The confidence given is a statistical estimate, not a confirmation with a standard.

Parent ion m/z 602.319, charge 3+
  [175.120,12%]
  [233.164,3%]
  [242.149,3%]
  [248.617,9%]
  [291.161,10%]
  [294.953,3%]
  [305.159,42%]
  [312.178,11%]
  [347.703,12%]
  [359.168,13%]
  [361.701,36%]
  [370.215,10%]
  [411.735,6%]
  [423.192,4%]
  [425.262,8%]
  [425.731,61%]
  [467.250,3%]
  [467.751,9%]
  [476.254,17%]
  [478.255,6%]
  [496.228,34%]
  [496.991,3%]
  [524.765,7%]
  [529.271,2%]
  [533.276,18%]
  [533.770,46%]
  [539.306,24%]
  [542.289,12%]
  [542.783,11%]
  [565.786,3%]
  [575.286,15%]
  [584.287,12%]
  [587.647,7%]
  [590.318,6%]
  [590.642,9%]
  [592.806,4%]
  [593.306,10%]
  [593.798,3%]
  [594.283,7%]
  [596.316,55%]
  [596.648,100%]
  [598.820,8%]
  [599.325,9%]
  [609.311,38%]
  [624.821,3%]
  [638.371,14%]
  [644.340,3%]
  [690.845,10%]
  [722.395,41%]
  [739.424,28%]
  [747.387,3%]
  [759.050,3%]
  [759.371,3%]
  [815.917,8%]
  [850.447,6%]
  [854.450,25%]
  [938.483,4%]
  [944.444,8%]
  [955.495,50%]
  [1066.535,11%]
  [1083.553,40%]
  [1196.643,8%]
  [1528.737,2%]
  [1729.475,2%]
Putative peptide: RSDHLIQTDTVNLHR (99%)
Chemical formula: C75H125N27O25 | Backbone bonds with an ion: 12 of 14 | Organism: Homo sapiens | Measured neutral mass: 1803.935 Da | Order not fixed by the main ion series: R1-D3
Peak assignments:
ion	m/z
y1	175.120
int. IQ	242.149
b4 2+	248.617
b5 2+	305.159
y2	312.178
b3	359.168
b6 2+	361.701
y6 2+	370.215
y3	425.262
b7 2+	425.731
b8-H2O 2+	467.250
b8 2+	476.254
y8 2+	478.255
b4	496.228
b9-H2O 2+	524.765
y9-H2O 2+	533.276
b9 2+	533.770
y4	539.306
b10-H2O 2+	575.286
b10 2+	584.287
y10-NH3 2+	590.318
precursor-H2O 3+	596.316
precursor-NH3 3+	596.648
y10 2+	598.820
y10 2+ M+1	599.325
b5	609.311
b11-H2O 2+	624.821
y5	638.371
b12 2+	690.845
b6	722.395
y6	739.424
b13 2+	747.387
b14 2+	815.917
b7	850.447
y7	854.450
y8	955.495
b9	1066.535
y9	1083.553
y10	1196.643

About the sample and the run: The sample was obtained from Homo sapiens. Fragmented using HCD.